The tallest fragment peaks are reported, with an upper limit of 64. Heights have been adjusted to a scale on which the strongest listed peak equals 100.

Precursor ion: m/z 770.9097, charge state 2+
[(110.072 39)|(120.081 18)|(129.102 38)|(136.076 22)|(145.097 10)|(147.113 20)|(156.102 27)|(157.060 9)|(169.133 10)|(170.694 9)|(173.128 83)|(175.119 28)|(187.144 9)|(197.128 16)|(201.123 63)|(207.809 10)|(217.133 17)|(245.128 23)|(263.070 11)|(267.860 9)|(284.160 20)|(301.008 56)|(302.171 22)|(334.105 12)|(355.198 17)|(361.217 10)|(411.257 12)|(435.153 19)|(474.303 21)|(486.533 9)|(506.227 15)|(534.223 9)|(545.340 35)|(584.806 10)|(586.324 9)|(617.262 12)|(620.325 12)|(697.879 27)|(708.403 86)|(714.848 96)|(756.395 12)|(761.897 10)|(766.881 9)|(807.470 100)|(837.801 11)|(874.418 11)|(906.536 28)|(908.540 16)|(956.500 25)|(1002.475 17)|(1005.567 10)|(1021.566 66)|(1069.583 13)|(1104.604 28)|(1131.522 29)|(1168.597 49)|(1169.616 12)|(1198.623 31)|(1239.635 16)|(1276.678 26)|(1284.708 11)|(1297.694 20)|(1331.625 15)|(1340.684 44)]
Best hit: TVTAM[+15.9949]DVVYALK[+58.0055]R
How sure: likely, 75%
Next best: nothing close
Annotated peaks: 136.08 = imm(Y) | 173.13 = a2 | 175.12 = y1 | 201.12 = b2 | 263.07 = int. M[+15.9949]D | 284.16 = b3-H2O | 302.17 = b3 | 334.11 = int. AM[+15.9949]D | 355.20 = b4-H2O | 361.22 = y2 | 435.15 = int. TAM[+15.9949]D | 474.30 = y3 | 545.34 = y4 | 584.81 = y9++ | 617.26 = b6-H2O | 620.33 = y10++ | 708.40 = y5 | 761.90 = precursor-H2O++ | 807.47 = y6 | 906.54 = y7 | 1021.57 = y8 | 1104.60 = y9-CH4SO | 1168.60 = y9 | 1239.64 = y10 | 1340.68 = y11

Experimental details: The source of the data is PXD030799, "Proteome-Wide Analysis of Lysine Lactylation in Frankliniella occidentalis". The material is from Frankliniella sp. BIOUG14947-G11. Sample conditions: material: whole insect; extract: anti-lactyllysine immunoaffinity enrichment. Cleavage enzyme: trypsin. Recorded with HCD fragmentation (instrument: Q Exactive HF).